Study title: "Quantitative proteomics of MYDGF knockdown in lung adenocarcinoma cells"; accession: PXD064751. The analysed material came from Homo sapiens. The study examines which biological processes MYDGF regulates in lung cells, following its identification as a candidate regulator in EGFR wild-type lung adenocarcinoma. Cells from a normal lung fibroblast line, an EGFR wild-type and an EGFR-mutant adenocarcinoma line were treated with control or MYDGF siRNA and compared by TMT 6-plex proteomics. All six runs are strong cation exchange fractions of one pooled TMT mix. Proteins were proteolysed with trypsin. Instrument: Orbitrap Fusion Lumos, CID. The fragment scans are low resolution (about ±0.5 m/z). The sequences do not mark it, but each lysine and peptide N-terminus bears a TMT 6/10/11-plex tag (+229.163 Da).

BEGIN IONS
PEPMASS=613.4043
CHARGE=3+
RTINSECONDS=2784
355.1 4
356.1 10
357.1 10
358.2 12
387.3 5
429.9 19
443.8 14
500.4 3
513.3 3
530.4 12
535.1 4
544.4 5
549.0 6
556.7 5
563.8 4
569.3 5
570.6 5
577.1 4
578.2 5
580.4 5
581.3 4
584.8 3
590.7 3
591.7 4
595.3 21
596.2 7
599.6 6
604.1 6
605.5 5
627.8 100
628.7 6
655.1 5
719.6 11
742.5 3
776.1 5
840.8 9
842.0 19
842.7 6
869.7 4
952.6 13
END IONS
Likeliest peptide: EKGLPILVELLR (secure, 99%)
Chemical formula: C80[13C]8H154N18[15N]2O21; Matched intensity: 20%; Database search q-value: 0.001; Observed mass: 1837.191 Da; Order not shown by the fragments: E1-L4, P5-I6, L11-R12
Ion assignments: 443.8 [b4 2+] | 952.6 [y8] | 530.4 [y4] | 719.6 [b9 2+] | 549.0 [b6 2+] | 776.1 [b10 2+] | 655.1 [b8 2+] | 605.5 [b7 2+] | 742.5 [y6] | 513.3 [y4-NH3]